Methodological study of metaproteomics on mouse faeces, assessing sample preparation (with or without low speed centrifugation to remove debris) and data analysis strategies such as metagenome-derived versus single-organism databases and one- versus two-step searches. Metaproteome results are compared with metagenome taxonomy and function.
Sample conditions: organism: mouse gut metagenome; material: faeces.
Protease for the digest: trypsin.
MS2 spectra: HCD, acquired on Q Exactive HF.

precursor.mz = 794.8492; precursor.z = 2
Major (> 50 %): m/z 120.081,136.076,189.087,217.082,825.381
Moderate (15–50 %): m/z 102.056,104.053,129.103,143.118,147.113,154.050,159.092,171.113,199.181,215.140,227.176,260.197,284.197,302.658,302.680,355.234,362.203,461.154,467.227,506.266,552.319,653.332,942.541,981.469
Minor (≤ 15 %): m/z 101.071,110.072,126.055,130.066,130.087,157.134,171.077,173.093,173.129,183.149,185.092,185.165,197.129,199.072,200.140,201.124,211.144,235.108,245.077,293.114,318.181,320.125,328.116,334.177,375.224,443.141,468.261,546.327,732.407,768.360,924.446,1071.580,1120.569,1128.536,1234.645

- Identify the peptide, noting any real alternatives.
  SEEDFGVGDFMDLK
Reliability: 99%

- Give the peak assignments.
  147.113 (y_1) | 260.197 (y_2) | 375.224 (y_3) | 506.266 (y_4) | 653.332 (y_5) | 768.360 (y_6) | 825.381 (y_7) | 924.446 (y_8) | 981.469 (y_9) | 1128.536 (y_10) | 217.082 (b_2) | 461.154 (b_4) | 129.103 (y_1-H2O) | 130.087 (y_1-NH3) | 199.072 (b_2-H2O) | 328.116 (b_3-H2O) | 443.141 (b_4-H2O) | 189.087 (a_2) | 245.077 (internal ED) | 320.125 (internal DFG) | 102.056 (imm. E) | 104.053 (imm. M) | 120.081 (imm. F)